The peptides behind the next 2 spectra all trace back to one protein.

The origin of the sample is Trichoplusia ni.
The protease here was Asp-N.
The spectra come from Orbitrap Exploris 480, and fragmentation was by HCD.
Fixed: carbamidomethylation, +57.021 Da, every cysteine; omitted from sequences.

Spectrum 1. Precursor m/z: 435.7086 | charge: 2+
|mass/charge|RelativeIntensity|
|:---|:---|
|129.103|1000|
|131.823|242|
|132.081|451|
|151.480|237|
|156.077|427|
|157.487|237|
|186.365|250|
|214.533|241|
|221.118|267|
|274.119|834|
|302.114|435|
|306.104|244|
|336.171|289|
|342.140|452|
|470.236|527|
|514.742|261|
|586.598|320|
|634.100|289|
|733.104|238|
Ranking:
1) DWVKADH [99%]
Explained peaks: {"y(1)": 156.077, "y(3)": 342.140, "y(4)": 470.236, "b(2)": 302.114, "a(2)": 274.119}

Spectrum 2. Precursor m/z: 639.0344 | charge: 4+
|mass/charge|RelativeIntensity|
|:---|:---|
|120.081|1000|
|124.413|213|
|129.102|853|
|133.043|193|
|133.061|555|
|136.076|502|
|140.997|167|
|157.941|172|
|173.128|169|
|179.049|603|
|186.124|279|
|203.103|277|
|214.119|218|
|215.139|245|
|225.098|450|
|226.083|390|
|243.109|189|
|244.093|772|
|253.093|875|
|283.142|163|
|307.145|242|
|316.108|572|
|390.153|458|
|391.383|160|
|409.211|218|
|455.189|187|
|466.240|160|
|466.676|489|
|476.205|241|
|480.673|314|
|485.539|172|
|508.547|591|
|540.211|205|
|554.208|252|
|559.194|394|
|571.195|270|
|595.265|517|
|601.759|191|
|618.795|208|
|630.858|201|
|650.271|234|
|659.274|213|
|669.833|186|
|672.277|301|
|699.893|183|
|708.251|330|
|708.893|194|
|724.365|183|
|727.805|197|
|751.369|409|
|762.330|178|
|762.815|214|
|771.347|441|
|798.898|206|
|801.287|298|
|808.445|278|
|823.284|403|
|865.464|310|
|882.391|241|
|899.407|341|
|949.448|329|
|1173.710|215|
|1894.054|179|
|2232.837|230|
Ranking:
1) DHHCSADHFPIHSLQVLNEHC [99%]
Explained peaks: {"y(1)": 179.049, "y(2)": 316.108, "y(4)": 559.194, "y(5)": 672.277, "y(6)": 771.347, "y(7)": 899.407, "y(10) 2+": 618.795, "b(2)": 253.093, "b(3)": 390.153, "b(6)": 708.251, "b(7)": 823.284, "b(8) 2+": 480.673, "b(9) 2+": 554.208, "b(11) 2+": 659.274, "b(12) 2+": 727.805, "b(12) 3+": 485.539, "b(11)-H2O 2+": 650.271, "a(2)": 225.098, "int(HSLQ)": 466.240, "immonium F": 120.081, "immonium C(cam)": 133.043}

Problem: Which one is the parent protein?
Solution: WD repeat-containing protein 26 (LOC113497806, A0A7E5VZ16).

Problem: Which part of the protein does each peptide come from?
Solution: DWVKADH (84-90), DHHCSADHFPIHSLQVLNEHC (240-260).

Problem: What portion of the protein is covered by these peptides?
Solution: 5% of the protein: 28 of 553 residues.